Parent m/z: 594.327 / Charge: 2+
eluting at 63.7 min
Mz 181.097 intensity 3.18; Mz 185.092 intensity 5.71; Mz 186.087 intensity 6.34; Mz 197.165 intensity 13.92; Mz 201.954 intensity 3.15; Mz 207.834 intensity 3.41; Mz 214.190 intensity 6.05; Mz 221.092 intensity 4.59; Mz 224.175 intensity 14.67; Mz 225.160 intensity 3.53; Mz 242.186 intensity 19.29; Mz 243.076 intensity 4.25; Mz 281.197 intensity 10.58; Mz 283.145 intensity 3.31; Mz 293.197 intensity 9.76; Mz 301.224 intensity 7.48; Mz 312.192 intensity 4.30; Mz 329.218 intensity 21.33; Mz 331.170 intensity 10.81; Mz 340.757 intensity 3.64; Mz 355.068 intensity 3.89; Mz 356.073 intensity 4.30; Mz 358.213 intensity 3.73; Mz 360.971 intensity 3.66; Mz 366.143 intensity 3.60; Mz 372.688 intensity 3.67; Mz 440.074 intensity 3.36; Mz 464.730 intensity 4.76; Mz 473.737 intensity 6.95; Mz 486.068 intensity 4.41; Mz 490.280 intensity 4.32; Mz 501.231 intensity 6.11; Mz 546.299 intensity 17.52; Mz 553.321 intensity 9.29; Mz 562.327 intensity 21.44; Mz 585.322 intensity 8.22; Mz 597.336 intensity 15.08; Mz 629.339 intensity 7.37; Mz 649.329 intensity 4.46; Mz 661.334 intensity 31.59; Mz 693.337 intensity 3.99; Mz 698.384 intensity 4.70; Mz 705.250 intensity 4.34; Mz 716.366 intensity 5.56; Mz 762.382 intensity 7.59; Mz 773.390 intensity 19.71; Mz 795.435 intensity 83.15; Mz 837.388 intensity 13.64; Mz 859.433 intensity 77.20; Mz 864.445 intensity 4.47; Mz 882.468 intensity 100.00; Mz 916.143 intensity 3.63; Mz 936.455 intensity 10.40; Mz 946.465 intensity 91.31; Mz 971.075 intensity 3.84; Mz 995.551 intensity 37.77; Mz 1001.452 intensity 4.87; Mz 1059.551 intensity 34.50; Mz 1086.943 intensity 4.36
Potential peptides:
  KLSPTPEM[Oxidation]IR (confidence 99%)
Monoisotopic mass: 1186.6380 Da
Intensity explained: 74%
Backbone bonds with an ion: 5 of 9
Taxon: Chlorobaculum tepidum
Order taken from the database: P6-R10
Fragment matches: 185.09 [SP internal], 214.19 [a2], 224.18 [b2-H2O], 225.16 [b2-NH3], 242.19 [b2], 301.22 [a3], 312.19 [b3-NH3], 329.22 [b3], 331.17 [y5^2+], 372.69 [y6-H2O^2+], 464.73 [y8-H2O^2+], 473.74 [y8^2+], 562.33 [prec-CH4SO^2+], 585.32 [prec-H2O^2+], 597.34 [y5-CH4SO], 661.33 [y5], 698.38 [y6-CH4SO], 762.38 [y6], 795.44 [y7-CH4SO], 859.43 [y7], 882.47 [y8-CH4SO], 946.47 [y8], 995.55 [y9-CH4SO], 1059.55 [y9]

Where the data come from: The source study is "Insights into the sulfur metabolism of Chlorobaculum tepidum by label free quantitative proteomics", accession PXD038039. This sample is of Chlorobaculum tepidum TLS origin. Experimental condition: material: whole cell lysate; time: 40 hours post incubation. Digestion protease: trypsin. Spectra were acquired by HCD fragmentation.